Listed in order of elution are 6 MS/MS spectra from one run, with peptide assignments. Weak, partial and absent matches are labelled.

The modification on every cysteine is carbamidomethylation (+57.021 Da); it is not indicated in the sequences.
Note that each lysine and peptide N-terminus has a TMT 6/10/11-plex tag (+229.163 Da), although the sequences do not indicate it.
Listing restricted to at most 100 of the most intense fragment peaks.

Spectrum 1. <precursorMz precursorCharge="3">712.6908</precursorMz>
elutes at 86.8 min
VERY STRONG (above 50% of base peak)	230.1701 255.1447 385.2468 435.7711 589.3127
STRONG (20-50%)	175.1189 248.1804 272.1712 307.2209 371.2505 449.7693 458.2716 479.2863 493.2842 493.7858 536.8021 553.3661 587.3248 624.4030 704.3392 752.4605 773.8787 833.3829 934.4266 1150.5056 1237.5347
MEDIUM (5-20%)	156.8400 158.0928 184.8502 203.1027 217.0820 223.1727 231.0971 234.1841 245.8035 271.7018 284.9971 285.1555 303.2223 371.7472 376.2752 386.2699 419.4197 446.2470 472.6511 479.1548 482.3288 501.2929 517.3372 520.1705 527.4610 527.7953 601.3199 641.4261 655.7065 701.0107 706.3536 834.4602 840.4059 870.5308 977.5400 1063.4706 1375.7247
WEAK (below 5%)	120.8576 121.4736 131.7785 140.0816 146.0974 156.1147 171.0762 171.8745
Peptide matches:
#1 RLAAQESSETEDMSVPR with an M+1 precursor (99%)
Matched peaks: y1 +R (175.1189), y2 +P (272.1712), y4 +SV (458.2716), y5 +M (589.3127), y6 +D (704.3392), y7 +E (833.3829), y8 +T (934.4266), y9 +E (1063.4706), y10 +S (1150.5056), y11 +S (1237.5347), b1 +R (386.2699), b4 +LAA (641.4261), b5(2+) +Q (385.2468), b6(2+) +E (449.7693), b7(2+) +S (493.2842), b8(2+) +S (536.8021), b9(2+) +E (601.3199), b12(2+) +TED (773.8787), y1-NH3 (158.0928), y2-NH3 (255.1447), b2-NH3 (482.3288), b3-NH3 (553.3661), b4-NH3 (624.4030), b5-NH3 (752.4605), b8-H2O(2+) (527.7953), prec-H2O(3+) (706.3536), internal ET-CO (203.1027), internal ES (217.0820), internal ET (231.0971), whole tag (230.1701), b7(2+) isotope (493.7858)

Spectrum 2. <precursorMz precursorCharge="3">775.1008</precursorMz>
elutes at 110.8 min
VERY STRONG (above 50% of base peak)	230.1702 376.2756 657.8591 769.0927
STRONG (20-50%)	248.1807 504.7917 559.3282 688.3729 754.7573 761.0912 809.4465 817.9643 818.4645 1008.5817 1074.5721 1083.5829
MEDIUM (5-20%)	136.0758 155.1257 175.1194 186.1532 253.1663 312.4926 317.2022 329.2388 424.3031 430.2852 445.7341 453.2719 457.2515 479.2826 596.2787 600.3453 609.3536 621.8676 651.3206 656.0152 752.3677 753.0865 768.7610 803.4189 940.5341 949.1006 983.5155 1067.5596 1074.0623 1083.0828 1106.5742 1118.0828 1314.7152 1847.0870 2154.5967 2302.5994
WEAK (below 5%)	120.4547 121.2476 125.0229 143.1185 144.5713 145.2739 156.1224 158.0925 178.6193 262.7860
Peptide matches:
#1 SLEELRLEDYQANRK with an M+1 precursor (99%)
Matched peaks: y1 +K (376.2756), y6 (1008.5817), y6(2+) (504.7917), y11(2+) (817.9643), b1 +S (317.2022), b2 +L (430.2852), b3 +E (559.3282), b4 +E (688.3729), b6(2+) +LR (479.2826), b8(2+) +LE (600.3453), b9 +D (1314.7152), b9(2+) (657.8591), b11(2+) +YQ (803.4189), y7-NH3 (1106.5742), y11-NH3(2+) (809.4465), b6-NH3 (940.5341), prec-H2O(3+) (768.7610), prec-NH3(3+) (769.0927), imm. Y (136.0758), whole tag (230.1702), y11(2+) isotope (818.4645)

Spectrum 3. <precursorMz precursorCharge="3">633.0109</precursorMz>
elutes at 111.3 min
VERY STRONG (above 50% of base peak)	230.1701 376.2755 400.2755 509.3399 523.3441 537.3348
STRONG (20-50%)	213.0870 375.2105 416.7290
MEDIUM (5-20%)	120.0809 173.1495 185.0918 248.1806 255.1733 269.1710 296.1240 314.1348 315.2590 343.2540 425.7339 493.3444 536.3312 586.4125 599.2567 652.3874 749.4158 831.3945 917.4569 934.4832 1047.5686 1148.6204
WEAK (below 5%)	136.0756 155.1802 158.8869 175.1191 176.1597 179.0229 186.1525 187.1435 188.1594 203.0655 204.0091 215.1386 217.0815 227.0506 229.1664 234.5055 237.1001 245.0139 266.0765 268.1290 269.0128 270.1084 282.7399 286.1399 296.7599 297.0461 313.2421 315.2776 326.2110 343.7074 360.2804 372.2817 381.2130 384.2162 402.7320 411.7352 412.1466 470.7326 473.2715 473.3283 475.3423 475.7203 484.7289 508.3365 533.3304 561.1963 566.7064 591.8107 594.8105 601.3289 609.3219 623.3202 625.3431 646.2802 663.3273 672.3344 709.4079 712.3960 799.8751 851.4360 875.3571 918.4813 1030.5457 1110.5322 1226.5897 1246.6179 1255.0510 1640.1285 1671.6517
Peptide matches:
#1 LGHPDTLN(-17.03)QGEFK (45%)
#2 LGHPDTLNQ(-17.03)GEFK (30%)
Matched peaks for the leading candidate: y1 +K (376.2755), y2 +F (523.3441), y3 +E (652.3874), y4 +G (709.4079), y6 +N(-17.03)Q (934.4832), y7 +L (1047.5686), y8 +T (1148.6204), b1 +L (343.2540), b2 +G (400.2755), b3 +H (537.3348), b3(2+) (269.1710), b5 +PD (749.4158), b5(2+) (375.2105), b6(2+) +T (425.7339), b9(2+) +LN(-17.03)Q (594.8105), b10(2+) +G (623.3202), y6-NH3 (917.4569), y7-NH3 (1030.5457), y9-NH3 (1246.6179), y10-NH3(2+) (672.3344), b6-H2O(2+) (416.7290), b7-H2O(2+) (473.2715), a1 (315.2590), a2 (372.2817), a3 (509.3399), internal PD-CO (185.0918), internal TL-CO (187.1435), internal PD (213.0870), internal TL (215.1386), internal DT (217.0815), internal PDT-H2O (296.1240), internal PDT (314.1348), internal N(-17.03)QGE (412.1466), imm. F (120.0809), whole tag (230.1701)

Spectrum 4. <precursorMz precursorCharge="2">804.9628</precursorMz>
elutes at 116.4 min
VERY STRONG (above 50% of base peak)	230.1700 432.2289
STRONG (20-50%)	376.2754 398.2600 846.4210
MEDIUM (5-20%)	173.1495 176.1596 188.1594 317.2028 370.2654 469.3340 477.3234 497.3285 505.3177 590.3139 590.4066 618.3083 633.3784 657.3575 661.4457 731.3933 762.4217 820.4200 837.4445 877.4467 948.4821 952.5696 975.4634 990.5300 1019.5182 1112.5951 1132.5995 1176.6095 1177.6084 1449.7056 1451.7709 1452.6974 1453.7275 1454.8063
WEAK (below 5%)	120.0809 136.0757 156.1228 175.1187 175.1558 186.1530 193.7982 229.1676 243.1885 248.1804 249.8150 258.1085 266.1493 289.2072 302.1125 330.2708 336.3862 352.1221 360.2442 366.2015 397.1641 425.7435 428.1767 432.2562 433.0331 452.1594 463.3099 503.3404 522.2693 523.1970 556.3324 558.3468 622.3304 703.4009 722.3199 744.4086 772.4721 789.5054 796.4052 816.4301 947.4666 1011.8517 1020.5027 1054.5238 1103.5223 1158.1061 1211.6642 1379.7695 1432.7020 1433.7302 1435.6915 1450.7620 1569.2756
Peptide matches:
#1 PAVCYQAITK (99%)
Matched peaks: y1 +K (376.2754), y2 +T (477.3234), y3 +I (590.4066), y4 +A (661.4457), y5 +Q (789.5054), y6 +Y (952.5696), y7 +C (1112.5951), y8 +V (1211.6642), b2 +PA (398.2600), b3 +V (497.3285), b4 +C (657.3575), b5 +Y (820.4200), b6 +Q (948.4821), b7 +A (1019.5182), b8 +I (1132.5995), y5-NH3 (772.4721), a2 (370.2654), a3 (469.3340), internal CYQ (452.1594), internal CYQA (523.1970), imm. Y (136.0757), whole tag (230.1700)

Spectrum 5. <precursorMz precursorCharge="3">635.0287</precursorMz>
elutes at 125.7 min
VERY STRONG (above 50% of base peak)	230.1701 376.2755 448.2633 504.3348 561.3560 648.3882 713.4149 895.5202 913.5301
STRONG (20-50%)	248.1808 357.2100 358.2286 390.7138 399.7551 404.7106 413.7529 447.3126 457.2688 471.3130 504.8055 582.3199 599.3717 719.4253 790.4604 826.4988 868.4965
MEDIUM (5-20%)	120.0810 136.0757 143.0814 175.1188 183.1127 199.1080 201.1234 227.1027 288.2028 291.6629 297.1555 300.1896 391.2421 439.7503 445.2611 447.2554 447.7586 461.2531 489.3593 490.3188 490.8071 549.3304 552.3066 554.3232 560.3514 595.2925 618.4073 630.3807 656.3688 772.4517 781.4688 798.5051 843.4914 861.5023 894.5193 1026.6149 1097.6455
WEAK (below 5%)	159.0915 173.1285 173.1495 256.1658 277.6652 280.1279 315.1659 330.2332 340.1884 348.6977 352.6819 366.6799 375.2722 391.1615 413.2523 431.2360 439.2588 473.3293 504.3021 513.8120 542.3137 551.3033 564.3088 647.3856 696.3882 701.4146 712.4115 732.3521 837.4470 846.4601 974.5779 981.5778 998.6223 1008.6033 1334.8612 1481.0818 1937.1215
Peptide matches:
#1 QSHPEIISYLEK with an M+1 precursor (98%)
Matched peaks: y1 +K (376.2755), y3 +LE (618.4073), y4 +Y (781.4688), y5 +S (868.4965), y6 +I (981.5778), b1 +Q (358.2286), b2 +S (445.2611), b3 +H (582.3199), b3(2+) (291.6629), b4(2+) +P (340.1884), b5(2+) +E (404.7106), b6(2+) +I (461.2531), b3-H2O (564.3088), b8-H2O(2+) (552.3066), a1 (330.2332), a3 (554.3232), imm. Y (136.0757), whole tag (230.1701)

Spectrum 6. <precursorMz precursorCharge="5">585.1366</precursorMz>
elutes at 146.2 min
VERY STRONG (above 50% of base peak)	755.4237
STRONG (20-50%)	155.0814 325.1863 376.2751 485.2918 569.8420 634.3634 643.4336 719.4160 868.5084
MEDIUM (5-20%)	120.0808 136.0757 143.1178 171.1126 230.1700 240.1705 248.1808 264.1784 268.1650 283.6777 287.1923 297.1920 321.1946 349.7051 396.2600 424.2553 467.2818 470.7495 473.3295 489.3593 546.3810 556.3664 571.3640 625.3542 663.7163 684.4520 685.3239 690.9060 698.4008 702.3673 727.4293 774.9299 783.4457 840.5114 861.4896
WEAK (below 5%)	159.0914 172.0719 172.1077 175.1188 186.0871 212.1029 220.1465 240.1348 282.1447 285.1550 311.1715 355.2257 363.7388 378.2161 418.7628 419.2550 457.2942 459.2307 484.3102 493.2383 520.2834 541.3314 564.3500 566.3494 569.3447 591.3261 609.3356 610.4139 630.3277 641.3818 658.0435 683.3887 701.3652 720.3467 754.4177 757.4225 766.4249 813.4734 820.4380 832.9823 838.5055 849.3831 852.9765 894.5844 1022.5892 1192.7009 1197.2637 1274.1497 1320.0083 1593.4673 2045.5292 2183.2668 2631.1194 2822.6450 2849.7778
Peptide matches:
#1 GPTVGGGLPGIGVQGLEGNLQM(+15.99)PGIK with an M+1 precursor (85%)
Matched peaks: y1 +K (376.2751), y2 +I (489.3593), y3 +G (546.3810), y4 +P (643.4336), b1 +G (287.1923), b3 +PT (485.2918), b5 +VG (641.3818), b6 +G (698.4008), b7 +G (755.4237), b8 +L (868.5084), b10 +PG (1022.5892), b3-H2O (467.2818), b4-H2O (566.3494), a3 (457.2942), a7 (727.4293), a8 (840.5114), internal GGG (172.0719), internal GLP (268.1650), internal GVQ (285.1550), internal GGLP (325.1863), internal PGIGV (424.2553), whole tag (230.1700)

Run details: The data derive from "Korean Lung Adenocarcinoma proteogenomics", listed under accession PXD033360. Species: Homo sapiens. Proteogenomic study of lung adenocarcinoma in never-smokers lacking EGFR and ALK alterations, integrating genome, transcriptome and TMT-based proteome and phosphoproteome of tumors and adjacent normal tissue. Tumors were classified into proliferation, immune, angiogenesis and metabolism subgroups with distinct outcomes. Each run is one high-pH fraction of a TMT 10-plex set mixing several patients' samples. Enzyme: trypsin. Instrument = Q Exactive; fragmentation = HCD.